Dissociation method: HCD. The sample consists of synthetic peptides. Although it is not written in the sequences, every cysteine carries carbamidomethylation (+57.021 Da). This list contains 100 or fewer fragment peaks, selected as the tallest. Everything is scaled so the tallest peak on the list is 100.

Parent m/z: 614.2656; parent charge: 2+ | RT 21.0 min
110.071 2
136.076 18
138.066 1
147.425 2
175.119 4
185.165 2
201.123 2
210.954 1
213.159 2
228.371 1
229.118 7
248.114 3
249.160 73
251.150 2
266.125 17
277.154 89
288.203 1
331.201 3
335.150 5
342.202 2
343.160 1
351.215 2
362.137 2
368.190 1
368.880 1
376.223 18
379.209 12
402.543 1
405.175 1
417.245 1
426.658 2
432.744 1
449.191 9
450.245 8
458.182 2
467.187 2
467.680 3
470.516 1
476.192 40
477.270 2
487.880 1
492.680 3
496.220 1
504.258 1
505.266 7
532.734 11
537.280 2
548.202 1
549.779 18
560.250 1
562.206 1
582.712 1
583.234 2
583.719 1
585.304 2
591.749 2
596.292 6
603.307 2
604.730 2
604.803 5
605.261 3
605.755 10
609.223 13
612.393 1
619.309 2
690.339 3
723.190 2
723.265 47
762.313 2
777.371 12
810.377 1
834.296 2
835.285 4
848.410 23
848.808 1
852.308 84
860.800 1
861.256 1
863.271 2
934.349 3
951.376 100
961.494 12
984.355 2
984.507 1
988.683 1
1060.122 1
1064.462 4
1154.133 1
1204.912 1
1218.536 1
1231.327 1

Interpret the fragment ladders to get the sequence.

Taking the precursor at m/z 614.2656 with its charge of 2+, we get a neutral mass of 1226.517 Da.

y-ion series, C-terminus onward, starting at 19.018 (water plus a proton):
y1 175.119: +156.101 = R
y2 335.150: +160.031 = C(+57.02)
y3 449.191: +114.041 = N
y4 609.223: +160.032 = C(+57.02)
y5 723.265: +114.042 = N
y6 852.308: +129.043 = E
y7 951.376: +99.068 = V
y8 1064.462: +113.086 = L/I
The gap from the last y ion to the whole peptide (MH+) is 163.06, which corresponds to Y

b series, N-terminal residue first, counted from a proton (1.007):
b2 277.154: +276.147 = possibly L/I + Y (order not shown)
b3 376.223: +99.069 = V
b4 505.266: +129.043 = E
b5 619.309: +114.043 = N

The matching sequence is YIVENCNCR, which has a calculated mass of 1226.517 Da. The ladders do not distinguish L from I.

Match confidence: high
Ions assigned: 175.119: y1 | 335.150: y2 | 449.191: y3 | 609.223: y4 | 723.265: y5 | 362.137: y5 2+ | 852.308: y6 | 426.658: y6 2+ | 951.376: y7 | 476.192: y7 2+ | 1064.462: y8 | 532.734: y8 2+ | 277.154: b2 | 376.223: b3 | 505.266: b4 | 619.309: b5 | 834.296: y6-H2O | 835.285: y6-NH3 | 934.349: y7-NH3 | 467.187: y7-H2O 2+ | 467.680: y7-NH3 2+ | 762.313: b6-NH3 | 249.160: a2 | 477.270: a4 | 605.261: prec-H2O 2+ | 605.755: prec-NH3 2+ | 185.165: internal IV-CO | 201.123: internal VE-CO | 213.159: internal IV | 229.118: internal VE | 342.202: internal IVE | 343.160: internal VEN | 136.076: imm(Y)